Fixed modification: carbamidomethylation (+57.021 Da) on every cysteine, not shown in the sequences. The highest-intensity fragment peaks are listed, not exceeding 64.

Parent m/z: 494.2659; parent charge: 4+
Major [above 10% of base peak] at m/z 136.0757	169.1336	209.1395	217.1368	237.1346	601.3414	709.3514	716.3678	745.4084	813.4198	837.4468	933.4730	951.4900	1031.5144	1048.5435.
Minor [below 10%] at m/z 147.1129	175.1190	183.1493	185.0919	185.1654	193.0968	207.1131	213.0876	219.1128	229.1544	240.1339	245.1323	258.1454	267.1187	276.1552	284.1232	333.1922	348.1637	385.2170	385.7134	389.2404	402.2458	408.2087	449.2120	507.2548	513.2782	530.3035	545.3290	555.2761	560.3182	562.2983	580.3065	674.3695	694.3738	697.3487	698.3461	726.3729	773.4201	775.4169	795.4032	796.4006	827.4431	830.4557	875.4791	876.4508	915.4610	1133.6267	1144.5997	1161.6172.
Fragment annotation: 175.1190 = y1, 402.2458 = y3, 530.3035 = y4, 601.3414 = y5, 716.3678 = y6, 813.4198 = y7, 237.1346 = b2, 580.3065 = b5, 709.3514 = b6, 837.4468 = b7, 951.4900 = b8, 1048.5435 = b9, 1161.6172 = b10, 385.2170 = y3-NH3, 513.2782 = y4-NH3, 795.4032 = y7-H2O, 796.4006 = y7-NH3, 745.4084 = y13-H2O(2+), 348.1637 = b3-H2O, 449.2120 = b4-H2O, 562.2983 = b5-H2O, 933.4730 = b8-H2O, 1031.5144 = b9-NH3, 1144.5997 = b10-NH3, 209.1395 = a2, 1133.6267 = a10, 185.0919 = int(PD-CO), 213.0876 = int(PD), 240.1339 = int(EK-H2O), 258.1454 = int(EK), 284.1232 = int(PDA)
Assignment: HVETLEKNPLPDAQNIR
Match confidence: 99%
PTMs: none
Elemental formula: C85H140N26O28
Share of listed intensity explained: 77%
Bonds covered: 12 of 16
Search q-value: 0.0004
Organism: Nematostella vectensis
Observed mass: 1973.034 Da

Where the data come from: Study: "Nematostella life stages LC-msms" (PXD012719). Taxon: Nematostella vectensis. The sample was digested using trypsin. Recorded on Q Exactive. The software merged each recognised isotope cluster into one peak at charge 1.